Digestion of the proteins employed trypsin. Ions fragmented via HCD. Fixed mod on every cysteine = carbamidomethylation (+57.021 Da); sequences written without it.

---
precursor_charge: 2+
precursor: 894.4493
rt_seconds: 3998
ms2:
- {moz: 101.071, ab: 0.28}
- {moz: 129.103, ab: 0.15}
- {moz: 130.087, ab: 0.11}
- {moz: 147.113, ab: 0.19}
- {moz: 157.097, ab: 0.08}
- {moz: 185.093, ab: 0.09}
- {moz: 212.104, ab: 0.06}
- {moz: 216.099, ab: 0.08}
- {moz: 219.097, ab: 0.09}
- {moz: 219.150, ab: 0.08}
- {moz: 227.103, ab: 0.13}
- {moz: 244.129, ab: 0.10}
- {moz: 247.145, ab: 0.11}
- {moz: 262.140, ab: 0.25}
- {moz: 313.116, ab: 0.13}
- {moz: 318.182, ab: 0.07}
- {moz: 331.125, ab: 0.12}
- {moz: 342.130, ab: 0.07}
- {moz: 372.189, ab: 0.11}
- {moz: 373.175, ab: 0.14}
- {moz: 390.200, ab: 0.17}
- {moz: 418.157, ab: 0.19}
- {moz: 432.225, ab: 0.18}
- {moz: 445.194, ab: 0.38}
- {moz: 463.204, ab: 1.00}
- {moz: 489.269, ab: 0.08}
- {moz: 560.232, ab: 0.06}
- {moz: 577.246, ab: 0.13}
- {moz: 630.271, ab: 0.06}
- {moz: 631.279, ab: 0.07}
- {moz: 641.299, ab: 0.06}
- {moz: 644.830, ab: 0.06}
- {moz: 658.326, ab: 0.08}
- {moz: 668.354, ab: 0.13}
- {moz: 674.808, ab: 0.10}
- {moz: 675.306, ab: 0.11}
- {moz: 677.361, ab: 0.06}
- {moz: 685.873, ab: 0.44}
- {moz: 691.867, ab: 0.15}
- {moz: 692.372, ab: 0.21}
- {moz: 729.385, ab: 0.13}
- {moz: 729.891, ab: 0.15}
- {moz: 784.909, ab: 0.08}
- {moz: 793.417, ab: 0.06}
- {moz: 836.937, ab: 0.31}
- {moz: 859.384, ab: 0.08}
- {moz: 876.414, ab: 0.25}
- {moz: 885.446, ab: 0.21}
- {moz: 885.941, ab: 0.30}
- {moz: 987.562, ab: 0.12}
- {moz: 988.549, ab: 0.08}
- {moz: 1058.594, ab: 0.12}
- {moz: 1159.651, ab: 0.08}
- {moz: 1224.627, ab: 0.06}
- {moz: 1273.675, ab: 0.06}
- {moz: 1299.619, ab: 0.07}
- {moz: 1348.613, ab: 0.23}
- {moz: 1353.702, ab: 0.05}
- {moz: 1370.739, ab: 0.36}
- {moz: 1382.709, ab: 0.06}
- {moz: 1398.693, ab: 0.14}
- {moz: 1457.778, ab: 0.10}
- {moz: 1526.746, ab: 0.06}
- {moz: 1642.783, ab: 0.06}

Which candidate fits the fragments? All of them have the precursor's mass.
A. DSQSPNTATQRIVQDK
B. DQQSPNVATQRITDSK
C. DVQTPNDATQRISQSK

A

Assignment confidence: very high
Annotation: 147.113 -> y1 | 262.140 -> y2 | 390.200 -> y3 | 489.269 -> y4 | 987.562 -> y8 | 1058.594 -> y9 | 1159.651 -> y10 | 1273.675 -> y11 | 1370.739 -> y12 | 685.873 -> y12^2+ | 1457.778 -> y13 | 729.385 -> y13^2+ | 793.417 -> y14^2+ | 836.937 -> y15^2+ | 331.125 -> b3 | 418.157 -> b4 | 1299.619 -> b12 | 1398.693 -> b13 | 1526.746 -> b14 | 129.103 -> y1-H2O | 130.087 -> y1-NH3 | 244.129 -> y2-H2O | 372.189 -> y3-H2O | 373.175 -> y3-NH3 | 1353.702 -> y12-NH3 | 677.361 -> y12-NH3^2+ | 784.909 -> y14-NH3^2+ | 313.116 -> b3-H2O | 885.446 -> precursor-H2O^2+ | 885.941 -> precursor-NH3^2+ | 157.097 -> int SP-CO | 185.093 -> int SP | 212.104 -> int PN | 216.099 -> int SQ | 101.071 -> imm(Q) | 729.891 -> y13^2+ 13C